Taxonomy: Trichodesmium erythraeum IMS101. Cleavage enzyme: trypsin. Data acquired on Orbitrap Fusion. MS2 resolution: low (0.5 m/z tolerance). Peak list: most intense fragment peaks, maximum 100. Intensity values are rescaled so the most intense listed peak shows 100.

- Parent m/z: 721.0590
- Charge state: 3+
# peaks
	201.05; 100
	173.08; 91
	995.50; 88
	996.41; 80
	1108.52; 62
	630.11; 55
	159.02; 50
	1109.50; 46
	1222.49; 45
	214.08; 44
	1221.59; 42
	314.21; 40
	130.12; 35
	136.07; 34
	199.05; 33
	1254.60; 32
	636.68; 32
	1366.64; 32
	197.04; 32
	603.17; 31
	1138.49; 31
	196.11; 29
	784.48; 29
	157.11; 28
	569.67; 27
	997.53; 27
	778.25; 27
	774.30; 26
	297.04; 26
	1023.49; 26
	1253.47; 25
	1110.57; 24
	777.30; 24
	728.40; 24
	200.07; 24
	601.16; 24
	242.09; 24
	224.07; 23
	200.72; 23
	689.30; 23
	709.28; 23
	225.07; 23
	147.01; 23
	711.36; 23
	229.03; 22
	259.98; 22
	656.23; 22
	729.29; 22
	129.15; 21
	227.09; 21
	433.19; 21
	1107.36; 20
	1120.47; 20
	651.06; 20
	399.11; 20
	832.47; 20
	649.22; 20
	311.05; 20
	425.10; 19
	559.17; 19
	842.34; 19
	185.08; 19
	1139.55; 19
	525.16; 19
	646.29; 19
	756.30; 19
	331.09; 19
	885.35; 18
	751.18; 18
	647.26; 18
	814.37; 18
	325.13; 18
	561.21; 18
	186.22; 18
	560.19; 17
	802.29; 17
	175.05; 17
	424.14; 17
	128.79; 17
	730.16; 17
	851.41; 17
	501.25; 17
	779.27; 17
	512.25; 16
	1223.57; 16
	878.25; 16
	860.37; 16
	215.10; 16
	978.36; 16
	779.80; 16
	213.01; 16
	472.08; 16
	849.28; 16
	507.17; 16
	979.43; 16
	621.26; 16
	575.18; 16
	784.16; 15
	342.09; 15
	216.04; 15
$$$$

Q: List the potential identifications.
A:
1) QILSGPAQLDDGTHNLLGALK: 99%

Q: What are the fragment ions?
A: 214.08 a2, 1366.64 y13, 603.17 y18(3+), 1138.49 y11 or b11, 569.67 y11(2+) or b11(2+), 774.30 b15(2+) or y15-18(2+), 1023.49 y10 or b10, 1253.47 y12, 777.30 b8-18, 728.40 y7, 242.09 b2, 224.07 b2-18, 147.01 y1, 711.36 y7-17, 259.98 y2, 649.22 b7-18 or b13(2+), 331.09 y3, 424.14 b4-18, 501.25 y5, 512.25 y10(2+) or b10(2+), 860.37 y17(2+)

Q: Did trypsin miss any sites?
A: There are none.

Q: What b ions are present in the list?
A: b2.

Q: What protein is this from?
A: IMP dehydrogenase subunit (Tery_3306, Q10ZB2), residues 157 to 177.